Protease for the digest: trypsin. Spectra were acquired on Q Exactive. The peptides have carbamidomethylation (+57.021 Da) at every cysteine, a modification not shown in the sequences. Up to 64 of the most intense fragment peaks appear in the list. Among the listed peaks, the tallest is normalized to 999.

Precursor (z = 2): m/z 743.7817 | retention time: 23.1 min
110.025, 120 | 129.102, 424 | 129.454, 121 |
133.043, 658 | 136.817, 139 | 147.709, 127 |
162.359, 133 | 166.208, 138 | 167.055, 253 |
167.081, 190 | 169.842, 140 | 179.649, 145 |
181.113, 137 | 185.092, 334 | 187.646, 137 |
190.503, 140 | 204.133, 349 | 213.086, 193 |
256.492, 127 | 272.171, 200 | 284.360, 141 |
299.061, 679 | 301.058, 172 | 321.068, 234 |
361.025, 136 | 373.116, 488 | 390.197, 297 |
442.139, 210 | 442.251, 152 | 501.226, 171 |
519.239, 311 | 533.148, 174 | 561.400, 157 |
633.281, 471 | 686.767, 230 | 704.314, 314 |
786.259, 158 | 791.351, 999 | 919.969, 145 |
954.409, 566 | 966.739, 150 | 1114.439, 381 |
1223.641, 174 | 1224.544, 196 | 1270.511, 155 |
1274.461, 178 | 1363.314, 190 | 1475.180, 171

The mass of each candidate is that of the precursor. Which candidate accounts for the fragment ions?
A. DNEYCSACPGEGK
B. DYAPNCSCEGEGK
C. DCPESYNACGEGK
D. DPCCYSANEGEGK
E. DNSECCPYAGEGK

Final answer: D, DPCCYSANEGEGK. Matched b and y ions per candidate: 2 for A, 3 for B, 4 for C, 12 for D and 2 for E.

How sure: 0.99
Labelled peaks:
- 129.102: y1-H2O
- 133.043: Imm-C(cam)
- 185.092: a2
- 204.133: y2
- 213.086: b2
- 321.068: CC internal
- 373.116: b3
- 390.197: y4
- 501.226: y5-H2O
- 519.239: y5
- 533.148: b4
- 633.281: y6
- 704.314: y7
- 791.351: y8
- 954.409: y9
- 1114.439: y10
- 1274.461: y11